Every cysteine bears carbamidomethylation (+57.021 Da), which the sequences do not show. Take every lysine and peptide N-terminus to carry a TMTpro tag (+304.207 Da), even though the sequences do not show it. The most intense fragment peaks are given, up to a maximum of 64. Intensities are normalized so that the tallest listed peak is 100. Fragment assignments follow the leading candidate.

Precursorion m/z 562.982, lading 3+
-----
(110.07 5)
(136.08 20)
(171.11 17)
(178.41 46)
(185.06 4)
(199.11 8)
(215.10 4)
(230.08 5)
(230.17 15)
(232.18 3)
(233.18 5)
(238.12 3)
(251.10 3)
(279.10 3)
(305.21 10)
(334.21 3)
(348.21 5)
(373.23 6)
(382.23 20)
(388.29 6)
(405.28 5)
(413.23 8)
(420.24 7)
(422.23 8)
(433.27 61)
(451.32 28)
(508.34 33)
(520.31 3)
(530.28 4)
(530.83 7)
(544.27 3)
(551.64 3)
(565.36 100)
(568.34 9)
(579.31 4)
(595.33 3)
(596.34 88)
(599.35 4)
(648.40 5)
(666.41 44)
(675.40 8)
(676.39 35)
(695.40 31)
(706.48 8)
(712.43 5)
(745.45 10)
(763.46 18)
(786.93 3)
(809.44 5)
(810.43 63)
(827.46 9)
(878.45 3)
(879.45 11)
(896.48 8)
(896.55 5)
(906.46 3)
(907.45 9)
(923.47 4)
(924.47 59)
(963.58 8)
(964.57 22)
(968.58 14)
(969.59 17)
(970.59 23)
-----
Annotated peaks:
- Imm-Y, 136.08
- internal-PT-28, 171.11
- internal-PT, 199.11
- internal-VD, 215.10
- internal-DN, 230.08
- whole tag, 305.21
- y5-18^2, 373.23
- y5^2, 382.23
- a1, 405.28
- b1, 433.27
- y1, 451.32
- y2, 508.34
- y3, 565.36
- a2, 568.34
- b2-17, 579.31
- b2, 596.34
- y4-18, 648.40
- y4, 666.41
- b3, 695.40
- y5-18, 745.45
- y5, 763.46
- b4, 810.43
- a5, 896.48
- b5-18, 906.46
- b5-17, 907.45
- b5, 924.47
Match: QYVDNPTGGK
Posterior probability: 99%
PTMs: only the fixed ones; Formula: C62[13C]14H121N15[15N]4O23; Source protein: Mediator of RNA polymerase II transcription subunit 13-like (MED13L, Q71F56); Location: 1284-1293; Organism: Homo sapiens; Order not fixed by the main ion series: none

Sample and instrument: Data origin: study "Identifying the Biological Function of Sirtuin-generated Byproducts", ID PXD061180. Organism of origin: Homo sapiens. Sample details: strain: HCT116; material: cell lysate; extract: soluble fraction after 48-58 °C heat gradient; multiplexed treatments: water control, O-acetyl-ADP-ribose, ADP-ribose, nicotinamide, NAD, AMP (1 mM each). The protein sample was treated with trypsin for digestion. Run on Orbitrap Fusion Lumos, fragmented with HCD.